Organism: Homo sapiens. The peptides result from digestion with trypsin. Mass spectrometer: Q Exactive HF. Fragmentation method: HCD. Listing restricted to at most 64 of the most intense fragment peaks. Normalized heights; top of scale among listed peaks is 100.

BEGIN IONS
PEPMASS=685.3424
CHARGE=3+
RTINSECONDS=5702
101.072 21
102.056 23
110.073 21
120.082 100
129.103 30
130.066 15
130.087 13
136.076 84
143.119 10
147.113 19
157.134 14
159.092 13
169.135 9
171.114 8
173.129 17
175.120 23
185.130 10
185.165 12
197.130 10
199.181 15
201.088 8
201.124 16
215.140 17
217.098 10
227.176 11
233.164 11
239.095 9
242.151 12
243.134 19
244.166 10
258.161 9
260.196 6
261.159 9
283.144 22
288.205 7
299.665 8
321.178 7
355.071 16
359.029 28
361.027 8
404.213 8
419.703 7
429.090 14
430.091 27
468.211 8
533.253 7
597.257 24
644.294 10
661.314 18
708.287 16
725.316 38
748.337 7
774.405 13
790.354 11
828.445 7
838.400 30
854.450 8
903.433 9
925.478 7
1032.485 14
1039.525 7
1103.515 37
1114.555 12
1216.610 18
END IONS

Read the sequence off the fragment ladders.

Precursor m/z 685.3424 at 3+ works out to 2053.005 Da neutral mass.

Starting from water plus a proton (19.018), the y series reads from the C-terminus:
y1 147.113: +128.095 = K
y3 321.178: +174.065 = perhaps A + C, or S + S (order unknown)
y4 468.211: +147.033 = M(+15.99)
y5 597.257: +129.046 = E
y6 725.316: +128.059 = Q
y7 838.400: +113.084 = L/I
What remains between the final y ion and the whole peptide (MH+)? 1215.61 = a gap (residues unknown)

b series, read from the N-terminus, starting from a proton (1.007):
b 661.314: +660.307 = a gap (residues unknown)
b 790.354: +129.040 = E
b 903.433: +113.079 = L/I
b 1032.485: +129.052 = E
b 1103.515: +71.030 = A
b 1216.610: +113.095 = L/I

So far the sequence reads <660.307>ELEALLQEM[Oxidation]<174.065>K, with masses in place of the unread parts. Mass does not tell L from I, so L stands for either.

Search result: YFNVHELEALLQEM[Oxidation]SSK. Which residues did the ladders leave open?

660.307: YFNVH, 660.302 by calculation
174.065: SS, 174.064 by calculation
Whole peptide: calculated 2052.983 Da, measured 2053.005.

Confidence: very high
Fragment assignments: 101.07 is imm. Q; 102.06 is imm. E; 110.07 is imm. H; 120.08 is imm. F; 129.10 is y1-H2O; 130.09 is y1-NH3; 136.08 is imm. Y; 147.11 is y1; 157.13 is internal AL-CO; 185.13 is internal AL; 199.18 is internal LL-CO; 201.09 is internal EA; 215.14 is internal EL-CO; 227.18 is internal LL; 242.15 is internal LQ; 243.13 is internal EL; 283.14 is a2; 321.18 is y3; 404.21 is y4-CH4SO; 419.70 is y7++; 468.21 is y4; 597.26 is y5; 661.31 is b5; 708.29 is y6-NH3; 725.32 is y6; 774.41 is y7-CH4SO; 790.35 is b6; 838.40 is y7; 903.43 is b7; 1032.49 is b8; 1103.52 is b9; 1216.61 is b10